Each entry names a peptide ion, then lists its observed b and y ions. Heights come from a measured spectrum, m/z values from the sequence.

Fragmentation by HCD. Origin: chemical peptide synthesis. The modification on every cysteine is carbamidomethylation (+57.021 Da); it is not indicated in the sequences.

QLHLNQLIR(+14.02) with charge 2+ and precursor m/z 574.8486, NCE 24
189.1346 11 y1
242.1499 5 b2
302.2187 3 y2
379.2088 11 b3
415.3027 2 y3
454.2773 100 y7²⁺
492.2929 4 b4
510.8193 11 y8²⁺
543.3613 6 y4
657.4042 28 y5
770.4883 26 y6
847.4785 1 b7
907.5472 30 y7
960.5625 2 b8

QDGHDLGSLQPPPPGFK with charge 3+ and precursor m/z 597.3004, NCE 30
147.1128 5 y1
244.0928 2 b2
321.6841 12 y6²⁺
370.2105 40 y7²⁺
405.6725 4 b8²⁺
448.2554 4 y4
462.2145 4 b9²⁺
526.2438 4 b10²⁺
545.3082 33 y5
553.2001 1 b5
642.3610 36 y6
666.2842 4 b6
723.3057 5 b7
739.4138 100 y7
810.3376 22 b8
923.4218 14 b9
1051.4803 7 b10

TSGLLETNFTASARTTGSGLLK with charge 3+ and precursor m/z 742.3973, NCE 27
147.1128 9 y1
189.0870 6 b2
246.1084 14 b3
260.1969 5 y2
359.1925 12 b4
472.2766 7 b5
545.8144 4 y11²⁺
631.8568 3 y13²⁺
705.3910 13 y14²⁺
762.4125 14 y15²⁺
812.9363 60 y16²⁺
877.4576 97 y17²⁺
933.9996 100 y18²⁺
990.5416 8 y19²⁺
1019.0524 31 y20²⁺
1040.0394 3 b21²⁺
1262.7063 3 y13

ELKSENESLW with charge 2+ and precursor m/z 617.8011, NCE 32
205.0972 100 y1
243.1339 4 b2
318.1812 22 y2
587.3035 6 b5
830.3890 7 b7
917.4211 16 b8
992.4683 6 y8
1030.5051 14 b9

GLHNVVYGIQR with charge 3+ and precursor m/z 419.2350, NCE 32
171.1128 3 b2
175.1190 41 y1
303.1775 25 y2
308.1717 11 b3
318.6768 4 y5²⁺
416.2616 16 y3
422.2146 27 b4
473.2831 99 y4
477.2638 4 b9²⁺
521.2831 39 b5
620.3515 16 b6
636.3464 100 y5
735.4148 3 y6

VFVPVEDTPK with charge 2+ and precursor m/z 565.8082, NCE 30
147.1128 1 y1
244.1656 4 y2
247.1441 81 b2
345.2133 4 y3
346.2125 8 b3
393.2056 34 y7²⁺
442.7398 9 y8²⁺
460.2402 2 y4
589.2828 5 y5
688.3512 5 y6
785.4039 100 y7
786.4033 28 b7
884.4724 23 y8
1031.5408 3 y9

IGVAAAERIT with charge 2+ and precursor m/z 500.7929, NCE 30
120.0655 3 y1
171.1128 36 b2
233.1496 1 y2
270.1812 30 b3
330.6874 2 y6²⁺
341.2183 9 b4
366.2060 3 y7²⁺
384.7218 6 b8²⁺
389.2507 5 y3
412.2554 3 b5
415.7402 3 y8²⁺
518.2933 15 y4
589.3304 48 y5
612.3351 3 b7
660.3675 75 y6
731.4046 100 y7
768.4363 6 b8
830.4730 13 y8
881.5203 1 b9
887.4945 44 y9

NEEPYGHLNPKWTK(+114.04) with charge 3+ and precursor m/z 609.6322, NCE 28
244.0928 33 b2
261.1557 9 y1
362.2034 8 y2
373.1354 21 b3
548.2827 7 y3
569.3118 3 y8²⁺
597.8226 7 y9²⁺
679.3542 6 y10²⁺
727.8806 100 y11²⁺
773.4304 12 y5
792.4019 25 y12²⁺
856.9232 8 y13²⁺
887.4734 6 y6
1000.5574 5 y7
1194.6378 3 y9

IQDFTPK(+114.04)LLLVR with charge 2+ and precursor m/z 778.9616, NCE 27
175.1190 6 y1
242.1499 27 b2
274.1874 4 y2
357.1768 23 b3
387.2714 9 y3
476.8188 20 y7²⁺
500.3555 6 y4
504.2453 7 b4
527.3426 6 y8²⁺
600.8768 3 y9²⁺
605.2930 9 b5
613.4396 5 y5
658.3903 10 y10²⁺
722.4196 14 y11²⁺
855.5775 2 y6
944.4836 1 b7
952.6302 100 y7
1053.6779 38 y8
1057.5676 2 b8
1170.6517 3 b9
1200.7463 17 y9
1283.7358 2 b10
1315.7732 53 y10
1382.8042 2 b11